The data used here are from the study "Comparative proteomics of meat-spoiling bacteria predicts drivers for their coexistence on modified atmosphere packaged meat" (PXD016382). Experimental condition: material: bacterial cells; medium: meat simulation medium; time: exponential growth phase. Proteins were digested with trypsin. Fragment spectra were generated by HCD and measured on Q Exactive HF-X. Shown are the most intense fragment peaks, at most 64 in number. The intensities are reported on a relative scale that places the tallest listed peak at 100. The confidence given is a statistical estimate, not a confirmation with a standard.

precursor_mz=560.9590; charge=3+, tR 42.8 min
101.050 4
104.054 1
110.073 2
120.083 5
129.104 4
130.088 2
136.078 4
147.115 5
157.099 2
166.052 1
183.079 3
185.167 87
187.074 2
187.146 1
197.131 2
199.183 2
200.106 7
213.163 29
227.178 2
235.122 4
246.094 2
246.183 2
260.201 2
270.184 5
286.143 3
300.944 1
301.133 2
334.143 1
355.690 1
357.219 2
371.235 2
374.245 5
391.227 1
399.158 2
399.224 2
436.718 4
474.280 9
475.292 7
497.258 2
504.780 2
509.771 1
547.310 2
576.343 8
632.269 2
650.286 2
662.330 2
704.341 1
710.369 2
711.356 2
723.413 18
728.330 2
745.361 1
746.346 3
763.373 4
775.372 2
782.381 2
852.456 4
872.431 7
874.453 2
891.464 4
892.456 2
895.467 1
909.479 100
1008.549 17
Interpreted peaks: 147.115 [y1], 246.183 [y2], 474.280 [y4], 704.341 [y6], 775.372 [y7], 872.431 [y8], 436.718 [y8++], 200.106 [b2], 547.310 [b5], 710.369 [b6], 355.690 [b6++], 129.104 [y1-H2O], 130.088 [y1-NH3], 183.079 [b2-NH3], 104.054 [imm(M)], 110.073 [imm(H)], 136.078 [imm(Y)]
ID: AQLPHYVPADDPMVK
Certainty: 0.90
Mods: none | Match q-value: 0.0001 | Source protein: Dipeptidase PepV (pepV, A0AAW9K5N3) | Protein positions: 379-393 | Neutral mass: 1679.855 Da